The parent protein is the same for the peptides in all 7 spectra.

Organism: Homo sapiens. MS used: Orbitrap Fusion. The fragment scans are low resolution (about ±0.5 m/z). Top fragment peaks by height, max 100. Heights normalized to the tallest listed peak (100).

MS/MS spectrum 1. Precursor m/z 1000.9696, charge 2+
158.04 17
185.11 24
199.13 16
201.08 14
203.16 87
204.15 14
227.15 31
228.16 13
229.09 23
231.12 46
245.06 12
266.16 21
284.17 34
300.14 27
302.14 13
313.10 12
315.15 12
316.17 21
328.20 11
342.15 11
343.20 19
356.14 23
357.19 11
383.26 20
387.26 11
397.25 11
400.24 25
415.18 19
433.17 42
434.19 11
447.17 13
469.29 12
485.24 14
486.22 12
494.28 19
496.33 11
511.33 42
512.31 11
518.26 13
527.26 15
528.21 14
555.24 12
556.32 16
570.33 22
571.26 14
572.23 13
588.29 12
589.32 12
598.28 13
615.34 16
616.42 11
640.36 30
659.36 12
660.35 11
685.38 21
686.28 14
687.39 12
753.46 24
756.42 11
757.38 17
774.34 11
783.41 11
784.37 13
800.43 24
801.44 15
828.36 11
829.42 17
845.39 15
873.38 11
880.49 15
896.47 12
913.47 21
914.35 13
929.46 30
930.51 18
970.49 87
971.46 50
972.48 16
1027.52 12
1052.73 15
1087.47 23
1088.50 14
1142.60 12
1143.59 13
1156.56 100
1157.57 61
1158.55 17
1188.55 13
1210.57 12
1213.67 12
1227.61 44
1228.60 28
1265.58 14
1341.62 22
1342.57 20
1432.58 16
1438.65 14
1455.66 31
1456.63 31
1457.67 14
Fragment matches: {"284.17": "y2", "383.26": "y3", "511.33": "y4", "640.36": "y5", "753.46": "y6", "913.47": "y7", "970.49": "y8", "1156.56": "y9", "1227.61": "y10", "1341.62": "y11", "1455.66": "y12", "231.12": "b2", "433.17": "b4", "660.35": "b6", "774.34": "b7", "845.39": "b8", "266.16": "y2-H2O", "494.28": "y4-NH3", "896.47": "y7-NH3", "1210.57": "y10-NH3", "1438.65": "y12-NH3", "300.14": "b3-H2O", "415.18": "b4-H2O", "756.42": "b7-H2O", "757.38": "b7-NH3", "828.36": "b8-NH3", "203.16": "a2", "518.26": "a5", "434.19": "b4 M+1", "512.31": "y4 M+1", "914.35": "y7 M+1", "971.46": "y8 M+1", "1157.57": "y9 M+1", "1228.60": "y10 M+1", "1342.57": "y11 M+1", "1456.63": "y12 M+1"}
Best hit: MVSDINNAWGC[Carbamidomethyl]LEQVEK[Label:13C(6)15N(2)]
Confidence: 0.99
Could also be: none close

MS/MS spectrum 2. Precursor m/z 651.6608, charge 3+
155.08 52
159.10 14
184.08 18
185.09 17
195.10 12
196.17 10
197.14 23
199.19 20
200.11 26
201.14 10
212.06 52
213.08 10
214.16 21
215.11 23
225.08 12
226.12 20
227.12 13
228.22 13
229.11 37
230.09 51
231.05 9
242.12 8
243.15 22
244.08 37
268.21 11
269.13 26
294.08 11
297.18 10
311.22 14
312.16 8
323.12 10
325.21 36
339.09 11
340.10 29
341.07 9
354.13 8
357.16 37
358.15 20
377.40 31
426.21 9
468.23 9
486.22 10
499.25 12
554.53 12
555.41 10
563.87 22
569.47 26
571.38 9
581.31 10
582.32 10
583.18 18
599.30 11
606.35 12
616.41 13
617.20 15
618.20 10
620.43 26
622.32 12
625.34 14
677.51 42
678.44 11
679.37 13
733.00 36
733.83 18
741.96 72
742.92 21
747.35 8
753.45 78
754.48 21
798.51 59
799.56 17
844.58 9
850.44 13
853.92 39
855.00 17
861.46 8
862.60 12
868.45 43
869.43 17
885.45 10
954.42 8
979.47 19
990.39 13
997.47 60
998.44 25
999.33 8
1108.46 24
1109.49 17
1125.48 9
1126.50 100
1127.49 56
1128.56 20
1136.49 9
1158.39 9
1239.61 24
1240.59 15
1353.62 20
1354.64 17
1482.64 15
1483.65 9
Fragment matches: {"155.08": "y1", "268.21": "y2", "325.21": "y3", "606.35": "y5", "753.45": "y6", "377.40": "y6^2", "868.45": "y7", "997.47": "y8", "499.25": "y8^2", "1126.50": "y9", "563.87": "y9^2", "1239.61": "y10", "620.43": "y10^2", "1353.62": "y11", "677.51": "y11^2", "1482.64": "y12", "741.96": "y12^2", "798.51": "y13^2", "862.60": "y14^2", "230.09": "b3", "850.44": "y7-H2O", "733.00": "y12-H2O^2", "212.06": "b3-H2O", "340.10": "b4-H2O", "754.48": "y6 M+1", "869.43": "y7 M+1", "998.44": "y8 M+1", "1127.49": "y9 M+1", "1240.59": "y10 M+1", "1354.64": "y11 M+1", "1483.65": "y12 M+1"}
Best hit: AGTQIENIEEDFR[Label:13C(6)15N(4)]DGLK[Label:13C(6)15N(2)]
Confidence: 0.99
Could also be: none close

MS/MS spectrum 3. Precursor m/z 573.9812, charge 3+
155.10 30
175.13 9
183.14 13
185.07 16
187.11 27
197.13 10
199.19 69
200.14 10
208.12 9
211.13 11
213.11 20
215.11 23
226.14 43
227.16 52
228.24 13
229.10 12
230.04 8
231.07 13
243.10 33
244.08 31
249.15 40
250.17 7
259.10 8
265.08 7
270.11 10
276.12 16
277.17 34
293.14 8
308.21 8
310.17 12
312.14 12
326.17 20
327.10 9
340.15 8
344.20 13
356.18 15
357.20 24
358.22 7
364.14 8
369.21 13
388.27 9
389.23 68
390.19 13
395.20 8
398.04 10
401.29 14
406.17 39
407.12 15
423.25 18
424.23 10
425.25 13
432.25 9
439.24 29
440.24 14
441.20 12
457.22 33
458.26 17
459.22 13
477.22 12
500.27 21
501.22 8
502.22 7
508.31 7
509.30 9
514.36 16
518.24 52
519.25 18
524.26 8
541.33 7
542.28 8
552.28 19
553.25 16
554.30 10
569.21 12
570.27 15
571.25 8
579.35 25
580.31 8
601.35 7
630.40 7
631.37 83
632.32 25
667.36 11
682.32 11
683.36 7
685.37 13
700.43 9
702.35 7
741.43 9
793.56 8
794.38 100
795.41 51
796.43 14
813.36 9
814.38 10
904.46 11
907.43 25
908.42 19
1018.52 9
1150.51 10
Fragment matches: {"155.10": "y1", "226.14": "y2", "389.23": "y3", "518.24": "y4", "631.37": "y5", "794.38": "y6", "907.43": "y7", "1150.51": "y9", "227.16": "b2", "356.18": "b3", "457.22": "b4", "570.27": "b5", "685.37": "b6", "813.36": "b7", "208.12": "y2-H2O", "500.27": "y4-H2O", "1018.52": "y8-NH3", "439.24": "b4-H2O", "552.28": "b5-H2O", "667.36": "b6-H2O", "199.19": "a2", "390.19": "y3 M+1", "519.25": "y4 M+1", "795.41": "y6 M+1"}
Best hit: LLETIDQLYLEYAK[Label:13C(6)15N(2)]
Confidence: 0.99
Could also be: none close

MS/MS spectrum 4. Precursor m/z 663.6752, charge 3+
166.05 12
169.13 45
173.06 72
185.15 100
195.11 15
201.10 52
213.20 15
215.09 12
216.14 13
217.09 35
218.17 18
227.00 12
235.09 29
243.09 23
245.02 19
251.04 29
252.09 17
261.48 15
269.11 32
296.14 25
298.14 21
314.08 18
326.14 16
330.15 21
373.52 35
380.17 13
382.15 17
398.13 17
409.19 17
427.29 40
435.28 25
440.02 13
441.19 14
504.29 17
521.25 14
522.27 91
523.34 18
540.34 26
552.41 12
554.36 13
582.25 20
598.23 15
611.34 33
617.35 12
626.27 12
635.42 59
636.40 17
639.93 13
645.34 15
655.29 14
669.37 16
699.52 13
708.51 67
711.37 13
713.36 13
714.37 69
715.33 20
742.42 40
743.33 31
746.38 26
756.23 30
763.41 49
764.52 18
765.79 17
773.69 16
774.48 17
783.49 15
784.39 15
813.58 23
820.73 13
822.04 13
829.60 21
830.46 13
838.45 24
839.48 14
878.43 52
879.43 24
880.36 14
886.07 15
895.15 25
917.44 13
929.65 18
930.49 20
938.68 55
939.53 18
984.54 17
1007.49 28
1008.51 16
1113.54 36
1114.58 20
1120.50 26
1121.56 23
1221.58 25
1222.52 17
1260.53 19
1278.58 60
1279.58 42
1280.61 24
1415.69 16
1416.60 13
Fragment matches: {"185.15": "y1", "298.14": "y2", "435.28": "y3", "522.27": "y4", "635.42": "y5", "763.41": "y6", "878.43": "y7", "1007.49": "y8", "1120.50": "y9", "1221.58": "y10", "611.34": "y10^2", "1278.58": "y11", "639.93": "y11^2", "1415.69": "y12", "708.51": "y12^2", "838.45": "y14^2", "895.15": "y15^2", "938.68": "y16^2", "201.10": "b2", "711.37": "b6", "617.35": "y5-H2O", "746.38": "y6-NH3", "296.14": "b3-H2O", "173.06": "a2", "504.29": "y8^2 or y4-H2O", "523.34": "y4 M+1", "636.40": "y5 M+1", "764.52": "y6 M+1", "879.43": "y7 M+1", "1008.51": "y8 M+1", "1222.52": "y10 M+1", "1279.58": "y11 M+1", "1416.60": "y12 M+1"}
Best hit: ISIEMHGTLEDQLSHLR[Label:13C(6)15N(4)]
Confidence: 0.99
Could also be: none close

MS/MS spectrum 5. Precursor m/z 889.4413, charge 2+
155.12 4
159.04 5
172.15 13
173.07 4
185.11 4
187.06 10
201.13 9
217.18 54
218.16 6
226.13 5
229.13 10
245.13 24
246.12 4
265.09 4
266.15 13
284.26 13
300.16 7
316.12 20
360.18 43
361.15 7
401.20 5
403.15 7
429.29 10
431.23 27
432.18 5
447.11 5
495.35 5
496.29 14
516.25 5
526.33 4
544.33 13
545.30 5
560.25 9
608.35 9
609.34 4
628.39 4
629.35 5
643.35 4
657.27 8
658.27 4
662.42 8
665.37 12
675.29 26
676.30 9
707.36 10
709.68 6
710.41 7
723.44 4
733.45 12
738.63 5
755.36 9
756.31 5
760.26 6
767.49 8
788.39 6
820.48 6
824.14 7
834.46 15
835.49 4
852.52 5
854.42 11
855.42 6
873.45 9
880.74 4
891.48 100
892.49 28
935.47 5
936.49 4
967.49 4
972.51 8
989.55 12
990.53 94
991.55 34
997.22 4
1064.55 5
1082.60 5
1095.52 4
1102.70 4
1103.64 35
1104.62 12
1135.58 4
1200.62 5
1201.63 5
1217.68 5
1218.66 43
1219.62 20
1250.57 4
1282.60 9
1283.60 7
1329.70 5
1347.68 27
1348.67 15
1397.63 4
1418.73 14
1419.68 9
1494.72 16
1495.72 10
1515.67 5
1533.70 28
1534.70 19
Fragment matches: {"155.12": "y1", "284.26": "y2", "496.29": "y4", "662.42": "y5", "733.45": "y6", "834.46": "y7", "891.48": "y8", "990.53": "y9", "1103.64": "y10", "1218.66": "y11", "1347.68": "y12", "1418.73": "y13", "1533.70": "y14", "767.49": "y14^2", "245.13": "b2", "360.18": "b3", "431.23": "b4", "560.25": "b5", "675.29": "b6", "788.39": "b7", "1282.60": "b12", "1494.72": "b14", "266.15": "y2-H2O", "873.45": "y8-H2O", "972.51": "y9-H2O", "1200.62": "y11-H2O", "1329.70": "y12-H2O", "665.37": "y12-H2O^2", "1515.67": "y14-H2O", "657.27": "b6-H2O", "217.18": "a2", "403.15": "a4", "361.15": "b3 M+1", "432.18": "b4 M+1", "676.30": "b6 M+1", "835.49": "y7 M+1", "892.49": "y8 M+1", "991.55": "y9 M+1", "1104.62": "y10 M+1", "1219.62": "y11 M+1", "1283.60": "b12 M+1", "1348.67": "y12 M+1", "1419.68": "y13 M+1", "1495.72": "b14 M+1", "1534.70": "y14 M+1"}
Best hit: MLDAEDIVGTAR[Label:13C(6)15N(4)]PDEK[Label:13C(6)15N(2)]
Confidence: 0.99
Could also be: none close

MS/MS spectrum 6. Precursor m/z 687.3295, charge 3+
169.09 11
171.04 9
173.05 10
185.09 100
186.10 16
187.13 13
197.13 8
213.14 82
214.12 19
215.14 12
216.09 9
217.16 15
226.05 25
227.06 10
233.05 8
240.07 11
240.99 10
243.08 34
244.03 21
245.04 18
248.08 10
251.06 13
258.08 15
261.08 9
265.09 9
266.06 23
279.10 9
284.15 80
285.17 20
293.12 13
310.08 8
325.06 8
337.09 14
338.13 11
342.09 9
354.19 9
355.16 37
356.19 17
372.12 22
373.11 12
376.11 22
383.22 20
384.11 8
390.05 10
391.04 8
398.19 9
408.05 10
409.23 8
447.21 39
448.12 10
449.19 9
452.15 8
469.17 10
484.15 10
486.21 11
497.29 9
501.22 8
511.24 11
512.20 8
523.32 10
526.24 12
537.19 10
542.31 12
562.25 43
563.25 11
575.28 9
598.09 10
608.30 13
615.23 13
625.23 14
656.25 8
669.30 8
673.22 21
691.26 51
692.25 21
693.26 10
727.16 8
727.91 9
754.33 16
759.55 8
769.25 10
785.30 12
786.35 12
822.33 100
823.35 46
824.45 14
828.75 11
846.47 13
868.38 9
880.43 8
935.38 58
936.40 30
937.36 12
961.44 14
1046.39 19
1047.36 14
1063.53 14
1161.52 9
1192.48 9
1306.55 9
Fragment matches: {"447.21": "y3", "562.25": "y4", "691.26": "y5", "822.33": "y6", "935.38": "y7", "1063.53": "y8", "1192.48": "y9", "1306.55": "y10", "213.14": "b2", "383.22": "b4", "497.29": "b5", "754.33": "b7", "868.38": "b8", "673.22": "y5-H2O", "608.30": "b6-NH3", "185.09": "a2", "284.15": "y2 or b3", "448.12": "y3 M+1", "692.25": "y5 M+1", "823.35": "y6 M+1", "936.40": "y7 M+1"}
Best hit: VLAVNQENEQLMEDYEK[Label:13C(6)15N(2)]
Confidence: 0.99
Could also be: none close

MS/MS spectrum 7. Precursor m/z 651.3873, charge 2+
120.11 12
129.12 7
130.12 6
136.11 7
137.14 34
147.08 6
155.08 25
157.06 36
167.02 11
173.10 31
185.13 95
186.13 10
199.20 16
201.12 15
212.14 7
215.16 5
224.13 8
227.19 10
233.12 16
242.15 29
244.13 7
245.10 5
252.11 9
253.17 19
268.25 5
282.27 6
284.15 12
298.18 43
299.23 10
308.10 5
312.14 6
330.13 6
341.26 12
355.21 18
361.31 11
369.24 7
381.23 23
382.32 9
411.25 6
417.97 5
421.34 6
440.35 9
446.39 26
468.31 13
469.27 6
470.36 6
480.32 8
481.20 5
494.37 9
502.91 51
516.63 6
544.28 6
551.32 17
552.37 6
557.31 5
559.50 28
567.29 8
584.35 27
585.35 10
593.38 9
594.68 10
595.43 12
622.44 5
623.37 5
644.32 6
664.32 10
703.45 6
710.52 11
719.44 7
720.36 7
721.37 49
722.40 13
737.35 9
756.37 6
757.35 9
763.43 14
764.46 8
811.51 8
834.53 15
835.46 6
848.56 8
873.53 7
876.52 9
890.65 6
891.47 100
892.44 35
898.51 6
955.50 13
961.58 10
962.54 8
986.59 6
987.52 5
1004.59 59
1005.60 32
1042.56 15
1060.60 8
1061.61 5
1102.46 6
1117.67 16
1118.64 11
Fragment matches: {"155.08": "y1", "242.15": "y2", "341.26": "y3", "470.36": "y4", "584.35": "y5", "721.37": "y6", "361.31": "y6^2", "834.53": "y7", "891.47": "y8", "446.39": "y8^2", "1004.59": "y9", "502.91": "y9^2", "1117.67": "y10", "559.50": "y10^2", "185.13": "b2", "298.18": "b3", "411.25": "b4", "468.31": "b5", "961.58": "b9", "1060.60": "b10", "137.14": "y1-H2O", "224.13": "y2-H2O", "567.29": "y5-NH3", "703.45": "y6-H2O", "873.53": "y8-H2O", "986.59": "y9-H2O", "167.02": "b2-H2O", "1042.56": "b10-H2O", "157.06": "a2", "440.35": "a5", "585.35": "y5 M+1", "722.40": "y6 M+1", "835.46": "y7 M+1", "892.44": "y8 M+1", "1005.60": "y9 M+1", "1061.61": "b10 M+1", "1118.64": "y10 M+1"}
Best hit: LAILGIHNEVSK[Label:13C(6)15N(2)]
Confidence: 0.99
Could also be: none close

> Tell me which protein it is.
Alpha-actinin-1 (ACTN1, P12814).

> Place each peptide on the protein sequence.
AGTQIENIEEDFRDGLK (48-64), MLDAEDIVGTARPDEK (221-236), VLAVNQENEQLMEDYEK (265-281), MVSDINNAWGCLEQVEK (360-376), LLETIDQLYLEYAK (503-516), LAILGIHNEVSK (566-577), ISIEMHGTLEDQLSHLR (656-672).

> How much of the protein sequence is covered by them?
Of 892 residues, they cover 110 (12%).